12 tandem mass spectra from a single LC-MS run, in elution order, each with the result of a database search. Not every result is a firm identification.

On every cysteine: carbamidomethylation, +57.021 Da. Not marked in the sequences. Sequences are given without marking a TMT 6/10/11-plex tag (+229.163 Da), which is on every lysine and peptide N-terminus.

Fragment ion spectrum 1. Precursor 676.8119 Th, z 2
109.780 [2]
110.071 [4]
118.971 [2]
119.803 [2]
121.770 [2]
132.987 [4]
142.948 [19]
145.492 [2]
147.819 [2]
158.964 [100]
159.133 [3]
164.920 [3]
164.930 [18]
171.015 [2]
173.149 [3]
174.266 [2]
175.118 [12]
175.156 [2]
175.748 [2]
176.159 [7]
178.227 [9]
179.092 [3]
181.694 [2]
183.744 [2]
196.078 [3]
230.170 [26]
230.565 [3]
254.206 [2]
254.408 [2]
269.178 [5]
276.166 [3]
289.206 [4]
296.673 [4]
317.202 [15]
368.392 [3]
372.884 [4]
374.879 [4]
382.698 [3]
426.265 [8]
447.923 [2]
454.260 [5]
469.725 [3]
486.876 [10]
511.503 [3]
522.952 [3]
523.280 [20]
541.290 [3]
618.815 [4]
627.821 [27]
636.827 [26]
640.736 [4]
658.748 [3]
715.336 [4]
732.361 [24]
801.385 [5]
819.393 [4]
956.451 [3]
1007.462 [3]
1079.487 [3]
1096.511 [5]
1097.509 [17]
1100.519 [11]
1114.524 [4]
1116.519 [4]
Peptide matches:
1. SHS(+79.97)PSGSQTR | 98%
Peak annotations:
110.071 → immonium H
175.118 → y1
230.170 → whole tag
276.166 → y2
289.206 → a1
317.202 → b1
382.698 → b6-H3PO4++
426.265 → a2
454.260 → b2
469.725 → y9-H3PO4++
523.280 → b3-H3PO4
627.821 → precursor-H3PO4++
715.336 → y7-NH3
732.361 → y7
801.385 → y8-H3PO4

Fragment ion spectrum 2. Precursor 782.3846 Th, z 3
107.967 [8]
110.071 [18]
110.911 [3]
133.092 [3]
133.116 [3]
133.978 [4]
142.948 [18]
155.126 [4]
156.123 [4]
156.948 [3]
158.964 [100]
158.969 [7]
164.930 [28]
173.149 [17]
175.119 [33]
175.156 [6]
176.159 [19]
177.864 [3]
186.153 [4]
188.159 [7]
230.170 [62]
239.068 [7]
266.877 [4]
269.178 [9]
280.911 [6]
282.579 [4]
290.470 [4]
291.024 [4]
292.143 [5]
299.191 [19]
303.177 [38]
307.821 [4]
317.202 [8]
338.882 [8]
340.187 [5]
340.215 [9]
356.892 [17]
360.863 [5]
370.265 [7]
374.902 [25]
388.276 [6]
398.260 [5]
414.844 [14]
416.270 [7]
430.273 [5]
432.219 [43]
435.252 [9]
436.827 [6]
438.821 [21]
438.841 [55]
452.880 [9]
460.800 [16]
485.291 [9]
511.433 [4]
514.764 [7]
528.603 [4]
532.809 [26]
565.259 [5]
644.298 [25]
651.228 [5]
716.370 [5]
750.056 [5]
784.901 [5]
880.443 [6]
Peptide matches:
1. SVS(+79.97)HGSNHTQKPDEQR | 80%
2. S(+79.97)VSHGSNHTQKPDEQR | 20%
Peak annotations, taking the likeliest candidate:
110.071 → immonium H
175.119 → y1
230.170 → whole tag
303.177 → y2
317.202 → b1
340.187 → b5-H3PO4++
388.276 → a2
398.260 → b2-H2O
416.270 → b2
432.219 → y3
485.291 → b3-H3PO4
565.259 → b3-H2O
644.298 → y5
784.901 → y11++
880.443 → b7-H3PO4

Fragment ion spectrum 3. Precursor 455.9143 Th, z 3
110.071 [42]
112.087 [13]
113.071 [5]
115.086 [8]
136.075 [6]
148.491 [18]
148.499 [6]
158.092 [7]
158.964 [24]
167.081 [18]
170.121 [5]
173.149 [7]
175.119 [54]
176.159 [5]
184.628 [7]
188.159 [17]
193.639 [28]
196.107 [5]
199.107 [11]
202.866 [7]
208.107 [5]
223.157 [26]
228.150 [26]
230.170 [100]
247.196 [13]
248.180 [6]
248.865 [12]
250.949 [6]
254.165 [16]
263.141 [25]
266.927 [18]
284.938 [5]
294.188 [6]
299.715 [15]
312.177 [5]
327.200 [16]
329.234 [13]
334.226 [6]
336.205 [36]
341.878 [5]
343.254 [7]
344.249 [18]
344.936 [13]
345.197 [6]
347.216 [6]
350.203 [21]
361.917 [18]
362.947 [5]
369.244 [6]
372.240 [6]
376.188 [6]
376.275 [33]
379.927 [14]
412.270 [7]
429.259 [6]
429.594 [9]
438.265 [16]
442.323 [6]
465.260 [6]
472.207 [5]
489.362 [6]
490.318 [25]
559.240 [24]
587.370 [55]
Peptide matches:
1. RS(+79.97)PEPNK | 95%
Peak annotations:
112.087 → immonium R-NH3
193.639 → b1++
228.150 → b2-H3PO4++
230.170 → whole tag
294.188 → y3++
376.275 → y1
490.318 → y2
587.370 → y3

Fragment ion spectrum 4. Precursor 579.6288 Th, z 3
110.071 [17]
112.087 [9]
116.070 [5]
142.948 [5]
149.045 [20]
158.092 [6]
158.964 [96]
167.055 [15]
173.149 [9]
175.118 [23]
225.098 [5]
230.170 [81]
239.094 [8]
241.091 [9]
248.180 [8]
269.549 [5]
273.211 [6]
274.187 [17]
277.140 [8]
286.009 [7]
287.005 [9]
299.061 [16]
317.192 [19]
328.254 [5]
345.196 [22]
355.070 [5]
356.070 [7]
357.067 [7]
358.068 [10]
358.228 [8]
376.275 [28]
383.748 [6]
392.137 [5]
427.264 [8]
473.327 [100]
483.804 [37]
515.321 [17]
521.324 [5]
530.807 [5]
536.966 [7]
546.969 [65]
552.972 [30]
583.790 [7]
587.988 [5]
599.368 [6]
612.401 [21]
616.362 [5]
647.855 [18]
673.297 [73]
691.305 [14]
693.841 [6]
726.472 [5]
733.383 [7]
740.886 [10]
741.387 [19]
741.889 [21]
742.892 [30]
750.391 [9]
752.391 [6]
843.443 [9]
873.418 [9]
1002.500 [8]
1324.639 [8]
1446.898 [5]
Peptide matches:
1. DSGS(+79.97)DLSHRPK | 55%
2. DS(+79.97)GSDLSHRPK | 45%
Peak annotations, taking the likeliest candidate:
110.071 → immonium H
112.087 → immonium R-NH3
230.170 → whole tag
345.196 → b1
376.275 → y1
383.748 → y4++
427.264 → y5++
473.327 → y2
483.804 → y6++
546.969 → precursor-H3PO4+++
583.790 → b9-H3PO4++
612.401 → y3-NH3
647.855 → y10-H3PO4++
673.297 → b5-H3PO4
873.418 → b7-H3PO4

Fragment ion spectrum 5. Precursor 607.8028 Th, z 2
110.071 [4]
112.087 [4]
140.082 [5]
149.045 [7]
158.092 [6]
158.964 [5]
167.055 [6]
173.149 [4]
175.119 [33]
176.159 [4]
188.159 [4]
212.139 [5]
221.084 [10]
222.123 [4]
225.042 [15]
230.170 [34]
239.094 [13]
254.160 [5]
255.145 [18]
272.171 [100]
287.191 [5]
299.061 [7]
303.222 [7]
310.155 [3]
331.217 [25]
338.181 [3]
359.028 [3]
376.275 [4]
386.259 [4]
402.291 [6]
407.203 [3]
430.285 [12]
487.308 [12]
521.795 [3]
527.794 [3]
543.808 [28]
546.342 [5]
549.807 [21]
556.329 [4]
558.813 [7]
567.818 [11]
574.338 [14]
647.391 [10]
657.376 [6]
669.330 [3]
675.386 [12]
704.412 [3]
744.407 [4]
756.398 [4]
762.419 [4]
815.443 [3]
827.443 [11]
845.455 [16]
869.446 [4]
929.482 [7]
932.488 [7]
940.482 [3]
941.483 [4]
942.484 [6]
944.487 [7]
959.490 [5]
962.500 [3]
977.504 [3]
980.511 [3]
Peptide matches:
1. TVGSTST(+79.97)PR | 95%
Peak annotations:
112.087 → immonium R-NH3
158.092 → y1-NH3
175.119 → y1
230.170 → whole tag
254.160 → y2-H2O
255.145 → y2-NH3
272.171 → y2
303.222 → a1
331.217 → b1
402.291 → a2
430.285 → b2
487.308 → b3
546.342 → a4
556.329 → b4-H2O
558.813 → precursor-H3PO4++
574.338 → b4
647.391 → a5
657.376 → b5-H2O
675.386 → b5
744.407 → b6-H2O
762.419 → b6
845.455 → b7-H3PO4

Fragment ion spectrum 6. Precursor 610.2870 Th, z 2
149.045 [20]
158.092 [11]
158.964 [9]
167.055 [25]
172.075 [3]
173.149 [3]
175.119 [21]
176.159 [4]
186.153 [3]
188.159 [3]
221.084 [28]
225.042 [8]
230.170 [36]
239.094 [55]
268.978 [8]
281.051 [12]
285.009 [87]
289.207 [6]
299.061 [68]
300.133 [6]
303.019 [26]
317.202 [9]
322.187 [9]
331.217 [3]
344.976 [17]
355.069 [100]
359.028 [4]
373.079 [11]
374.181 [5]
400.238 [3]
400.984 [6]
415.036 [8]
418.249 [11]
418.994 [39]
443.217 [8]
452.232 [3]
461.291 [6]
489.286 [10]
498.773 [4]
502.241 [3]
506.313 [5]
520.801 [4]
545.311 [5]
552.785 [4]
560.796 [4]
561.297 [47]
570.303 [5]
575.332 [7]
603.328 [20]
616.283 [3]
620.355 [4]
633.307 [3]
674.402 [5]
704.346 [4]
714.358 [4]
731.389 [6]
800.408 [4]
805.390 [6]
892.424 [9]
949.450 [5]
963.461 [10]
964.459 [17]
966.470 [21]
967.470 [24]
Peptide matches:
1. STANQS(+79.97)FR | 99%
Peak annotations:
158.092 → y1-NH3
175.119 → y1
230.170 → whole tag
289.207 → a1
317.202 → b1
322.187 → y2
400.238 → b2-H2O
418.249 → b2
461.291 → a3
489.286 → b3
561.297 → precursor-H3PO4++
575.332 → a4
603.328 → b4
633.307 → y5-H3PO4
704.346 → y6-H3PO4
714.358 → b5-NH3
731.389 → b5
800.408 → b6-H3PO4
805.390 → y7-H3PO4

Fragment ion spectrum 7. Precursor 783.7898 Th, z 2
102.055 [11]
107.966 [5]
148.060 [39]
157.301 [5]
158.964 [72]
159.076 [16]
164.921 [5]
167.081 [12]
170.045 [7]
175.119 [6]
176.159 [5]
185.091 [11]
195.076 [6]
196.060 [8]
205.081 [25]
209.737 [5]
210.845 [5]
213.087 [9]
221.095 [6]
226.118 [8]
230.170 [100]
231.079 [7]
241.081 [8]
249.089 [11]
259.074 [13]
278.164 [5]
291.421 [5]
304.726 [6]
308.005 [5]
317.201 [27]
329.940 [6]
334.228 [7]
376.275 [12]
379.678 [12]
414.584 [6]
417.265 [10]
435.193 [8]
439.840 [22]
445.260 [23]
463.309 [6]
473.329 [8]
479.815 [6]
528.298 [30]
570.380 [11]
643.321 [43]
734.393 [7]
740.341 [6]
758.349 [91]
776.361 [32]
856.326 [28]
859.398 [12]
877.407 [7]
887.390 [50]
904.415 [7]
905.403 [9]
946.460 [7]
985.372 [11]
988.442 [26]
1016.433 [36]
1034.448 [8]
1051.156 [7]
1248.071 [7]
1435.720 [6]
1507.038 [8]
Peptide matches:
1. SQT(+79.97)DDEEM(+15.99)TGE | 99%
Peak annotations:
102.055 → immonium E
148.060 → y1
159.076 → int TG
205.081 → y2
221.095 → int M(+15.99)T-CO
230.170 → whole tag
231.079 → int M(+15.99)T-H2O
249.089 → int M(+15.99)T
317.201 → b1
417.265 → a2
445.260 → b2
528.298 → b3-H3PO4
643.321 → b4-H3PO4
758.349 → b5-H3PO4
856.326 → b5
887.390 → b6-H3PO4
985.372 → b6
1016.433 → b7-H3PO4

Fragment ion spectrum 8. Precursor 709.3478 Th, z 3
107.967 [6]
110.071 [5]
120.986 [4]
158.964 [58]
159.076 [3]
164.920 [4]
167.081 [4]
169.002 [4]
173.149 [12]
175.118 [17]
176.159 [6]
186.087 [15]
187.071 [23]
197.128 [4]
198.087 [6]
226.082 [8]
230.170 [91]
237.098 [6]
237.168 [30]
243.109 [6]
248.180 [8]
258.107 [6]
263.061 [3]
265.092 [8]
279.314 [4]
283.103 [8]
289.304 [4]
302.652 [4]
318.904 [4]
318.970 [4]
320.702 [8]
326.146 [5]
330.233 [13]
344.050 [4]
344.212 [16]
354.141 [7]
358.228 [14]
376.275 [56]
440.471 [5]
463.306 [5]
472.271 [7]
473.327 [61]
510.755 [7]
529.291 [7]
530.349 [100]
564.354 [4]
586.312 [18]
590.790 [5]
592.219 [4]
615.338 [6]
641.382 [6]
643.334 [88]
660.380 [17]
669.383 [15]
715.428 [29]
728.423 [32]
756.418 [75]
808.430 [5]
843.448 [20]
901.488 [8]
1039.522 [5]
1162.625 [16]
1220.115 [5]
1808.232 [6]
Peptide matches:
1. NQGGGLSSS(+79.97)GAGEGQGPK | 50%
2. NQGGGLSS(+79.97)SGAGEGQGPK | 50%
Peak annotations, taking the likeliest candidate:
159.076 → int GE-CO
186.087 → int QG
187.071 → int GE
230.170 → whole tag
237.168 → y2++
243.109 → int QGG
258.107 → int AGE
344.212 → b1
376.275 → y1
472.271 → b2
473.327 → y2
529.291 → b3
530.349 → y3
586.312 → b4
615.338 → a5
641.382 → y4-NH3
643.334 → b5
715.428 → y5
728.423 → a6
756.418 → b6
843.448 → b7
901.488 → y7

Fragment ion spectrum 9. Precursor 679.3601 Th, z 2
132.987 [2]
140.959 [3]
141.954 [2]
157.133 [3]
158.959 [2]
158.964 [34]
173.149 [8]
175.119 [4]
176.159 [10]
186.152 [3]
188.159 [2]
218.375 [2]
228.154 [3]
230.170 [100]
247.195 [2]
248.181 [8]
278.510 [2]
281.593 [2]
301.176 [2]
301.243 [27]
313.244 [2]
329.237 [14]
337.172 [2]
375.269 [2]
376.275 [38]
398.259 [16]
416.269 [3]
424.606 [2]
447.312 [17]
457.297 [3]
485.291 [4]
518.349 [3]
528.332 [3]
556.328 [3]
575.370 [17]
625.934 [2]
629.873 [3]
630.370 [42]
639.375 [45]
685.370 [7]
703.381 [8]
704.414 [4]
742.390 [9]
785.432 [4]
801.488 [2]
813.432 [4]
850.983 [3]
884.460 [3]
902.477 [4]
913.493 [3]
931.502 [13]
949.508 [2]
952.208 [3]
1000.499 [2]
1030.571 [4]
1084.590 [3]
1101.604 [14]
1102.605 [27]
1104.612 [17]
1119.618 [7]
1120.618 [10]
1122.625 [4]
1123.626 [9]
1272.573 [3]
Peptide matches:
1. VSS(+79.97)AEGAAK | 85%
2. VS(+79.97)SAEGAAK | 15%
Peak annotations, taking the likeliest candidate:
230.170 → whole tag
301.243 → a1
329.237 → b1
376.275 → y1
398.259 → b2-H2O
416.269 → b2
447.312 → y2
485.291 → b3-H3PO4
518.349 → y3
556.328 → b4-H3PO4
575.370 → y4
630.370 → precursor-H3PO4++
685.370 → b5-H3PO4
704.414 → y5
742.390 → b6-H3PO4
813.432 → b7-H3PO4
884.460 → b8-H3PO4
931.502 → y8-H3PO4

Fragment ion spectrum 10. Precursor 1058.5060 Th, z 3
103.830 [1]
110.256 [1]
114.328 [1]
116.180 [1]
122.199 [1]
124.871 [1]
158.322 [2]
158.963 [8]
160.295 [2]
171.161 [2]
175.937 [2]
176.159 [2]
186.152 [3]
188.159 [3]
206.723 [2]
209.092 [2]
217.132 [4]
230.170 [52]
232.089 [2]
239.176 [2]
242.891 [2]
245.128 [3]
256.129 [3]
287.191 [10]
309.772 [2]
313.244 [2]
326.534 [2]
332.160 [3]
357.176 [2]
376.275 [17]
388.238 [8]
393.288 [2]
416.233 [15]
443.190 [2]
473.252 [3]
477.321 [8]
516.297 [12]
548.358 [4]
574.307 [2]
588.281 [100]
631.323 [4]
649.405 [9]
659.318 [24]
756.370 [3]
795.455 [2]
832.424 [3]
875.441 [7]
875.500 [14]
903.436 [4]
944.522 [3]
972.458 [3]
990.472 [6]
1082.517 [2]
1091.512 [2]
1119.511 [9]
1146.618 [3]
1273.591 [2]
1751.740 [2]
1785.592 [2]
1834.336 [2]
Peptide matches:
1. GEGDAPFSEPGTTS(+79.97)TQRPSSPETATK | 30%
2. GEGDAPFSEPGTT(+79.97)STQRPSSPETATK | 20%
3. GEGDAPFSEPGTTSTQRPSS(+79.97)PETATK | 15%
4. GEGDAPFSEPGT(+79.97)TSTQRPSSPETATK | 15%
5. none of these | 20%
Peak annotations, taking the likeliest candidate:
217.132 → int PF-CO
230.170 → whole tag
245.128 → int PF
256.129 → int PGT
287.191 → b1
332.160 → int PFS
357.176 → int PGTT
376.275 → y1
388.238 → a2
416.233 → b2
473.252 → b3
477.321 → y2
548.358 → y3
588.281 → b4
631.323 → a5
649.405 → y4
659.318 → b5
756.370 → b6
875.441 → a7
875.500 → y6
903.436 → b7
944.522 → y7-H2O
972.458 → b8-H2O
990.472 → b8
1091.512 → a9
1119.511 → b9
1146.618 → y9
1273.591 → b11

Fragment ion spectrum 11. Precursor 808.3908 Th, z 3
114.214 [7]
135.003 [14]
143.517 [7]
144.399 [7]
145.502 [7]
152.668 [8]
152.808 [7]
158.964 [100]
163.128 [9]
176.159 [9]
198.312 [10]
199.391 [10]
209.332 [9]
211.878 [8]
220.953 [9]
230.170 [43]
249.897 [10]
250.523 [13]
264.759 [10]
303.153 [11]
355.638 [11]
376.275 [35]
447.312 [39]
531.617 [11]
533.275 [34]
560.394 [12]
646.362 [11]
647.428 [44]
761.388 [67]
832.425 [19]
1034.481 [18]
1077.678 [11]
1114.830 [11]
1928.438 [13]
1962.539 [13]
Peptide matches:
1. SSELDASDSSSS(+79.97)SNLSLAK | 20%
2. SSELDASDSSSSS(+79.97)NLSLAK | 20%
3. SSELDASDSSS(+79.97)SSNLSLAK | 20%
4. SSELDASDSS(+79.97)SSSNLSLAK | 20%
5. none of these | 20%
Peak annotations, taking the likeliest candidate:
230.170 → whole tag
376.275 → y1
447.312 → y2
533.275 → b3
560.394 → y3
646.362 → b4
647.428 → y4
761.388 → b5
832.425 → b6
1034.481 → b8

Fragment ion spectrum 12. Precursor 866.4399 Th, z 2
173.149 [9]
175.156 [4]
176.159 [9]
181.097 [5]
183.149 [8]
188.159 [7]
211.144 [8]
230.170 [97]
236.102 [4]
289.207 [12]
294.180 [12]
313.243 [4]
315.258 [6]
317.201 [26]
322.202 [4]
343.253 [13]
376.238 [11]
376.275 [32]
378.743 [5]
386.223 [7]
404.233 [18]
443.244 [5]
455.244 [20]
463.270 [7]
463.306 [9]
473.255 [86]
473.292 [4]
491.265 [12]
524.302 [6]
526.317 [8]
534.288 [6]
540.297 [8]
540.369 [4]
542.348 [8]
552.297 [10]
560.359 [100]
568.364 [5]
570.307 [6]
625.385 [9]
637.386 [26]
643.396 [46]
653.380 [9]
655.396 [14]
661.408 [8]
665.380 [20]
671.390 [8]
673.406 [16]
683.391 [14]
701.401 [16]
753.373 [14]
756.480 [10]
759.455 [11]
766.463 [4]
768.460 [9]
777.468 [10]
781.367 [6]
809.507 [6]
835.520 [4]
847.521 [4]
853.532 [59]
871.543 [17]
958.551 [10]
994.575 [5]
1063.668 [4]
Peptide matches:
1. SSS(+79.97)PIPLT(+79.97)PSK | 98%
Peak annotations:
183.149 → int PI-CO
211.144 → int PI
230.170 → whole tag
289.207 → a1
317.201 → b1
376.238 → a2
376.275 → y1
378.743 → y5-H3PO4++
386.223 → b2-H2O
404.233 → b2
463.306 → y2
473.255 → b3-H3PO4
542.348 → y3-H2O
560.359 → y3
570.307 → b4-H3PO4
643.396 → y4-H3PO4
683.391 → b5-H3PO4
753.373 → a5
756.480 → y5-H3PO4
781.367 → b5
853.532 → y6-H3PO4
1063.668 → y8-H3PO4

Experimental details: The biological material was derived from Homo sapiens. The study asks how melanoma-secreted factors change tumor-associated and peripheral blood B cells. EBV-immortalized B cells from melanoma patients were cultured in autologous melanoma-conditioned medium or control (mock) medium and profiled by TMT-labelled proteomics and phosphoproteomics alongside RNA-seq. Recorded for this sample: material: EBV-immortalized B cells (peripheral blood and tumor-associated); extract: TiO2 phosphopeptide enrichment; fraction: 9. Proteolysis was carried out with trypsin. Tandem mass spectra were obtained on Orbitrap Fusion Lumos by means of HCD fragmentation.